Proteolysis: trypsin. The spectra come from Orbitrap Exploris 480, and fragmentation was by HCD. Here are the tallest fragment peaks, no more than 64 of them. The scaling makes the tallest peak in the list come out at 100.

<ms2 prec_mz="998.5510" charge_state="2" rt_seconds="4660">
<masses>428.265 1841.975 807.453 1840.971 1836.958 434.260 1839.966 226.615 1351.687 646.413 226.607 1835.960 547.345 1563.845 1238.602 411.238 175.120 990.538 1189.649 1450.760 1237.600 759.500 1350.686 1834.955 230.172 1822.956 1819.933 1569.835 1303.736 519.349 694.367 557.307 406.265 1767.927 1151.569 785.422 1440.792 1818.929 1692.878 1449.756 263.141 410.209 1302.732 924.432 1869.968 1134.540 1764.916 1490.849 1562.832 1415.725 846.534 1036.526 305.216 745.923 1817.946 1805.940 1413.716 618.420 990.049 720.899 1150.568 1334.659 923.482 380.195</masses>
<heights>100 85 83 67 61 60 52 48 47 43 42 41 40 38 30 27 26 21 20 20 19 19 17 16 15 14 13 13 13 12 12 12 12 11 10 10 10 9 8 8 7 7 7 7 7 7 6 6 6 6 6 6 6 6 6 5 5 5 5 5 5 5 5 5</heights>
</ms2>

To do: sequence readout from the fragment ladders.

The precursor at m/z 998.5510 with charge 2+ has a neutral mass of 1995.087 Da.

With water plus a proton (19.018) as the starting point, the y ladder from the C-terminus reads:
y1 175.120: +156.102 = R
y 428.265: +253.145 = possibly P + R
y 557.307: +129.042 = E
y 694.367: +137.060 = H
y 807.453: +113.086 = L/I
y 1036.526: +229.073 = possibly D + N
y 1150.568: +114.042 = N
y 1237.600: +87.032 = S
y 1350.686: +113.086 = L/I
y 1449.756: +99.070 = V
y 1562.832: +113.076 = L/I
Step from the final y ion to the whole peptide (MH+): 433.26 = E with the terminal +304.21

Starting from a proton (1.007), the b series reads from the N-terminus:
b1 434.260: +433.253 = E with the terminal +304.21
b2 547.345: +113.085 = L/I
b3 646.413: +99.068 = V
b4 759.500: +113.087 = L/I
b5 846.534: +87.034 = S
b 1189.649: +343.115 = a gap that this step does not resolve
b 1302.732: +113.083 = L/I

What the steps support is [TMTpro]-ELVLSN<gap 229.073>LHE<gap 253.145>R; they leave the rest open. L stands for leucine or isoleucine, which have the same mass.

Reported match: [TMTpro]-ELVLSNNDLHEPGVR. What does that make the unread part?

- ND: calculated 229.070, observed 229.073
- PGV: calculated 253.143, observed 253.145
Peptide mass: 1995.071 Da (calculated).

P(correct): 99%
Ions assigned:
175.120 y1+
428.265 y4+
557.307 y5+
694.367 y6+
807.453 y7+
1036.526 y9+
1150.568 y10+
1237.600 y11+
1350.686 y12+
1449.756 y13+
1562.832 y14+
434.260 b1+
547.345 b2+
646.413 b3+
759.500 b4+
846.534 b5+
1189.649 b8+
1302.732 b9+
411.238 y4-NH3+
406.265 a1+
519.349 a2+
618.420 a3+
380.195 internal-LHE
305.216 intact tag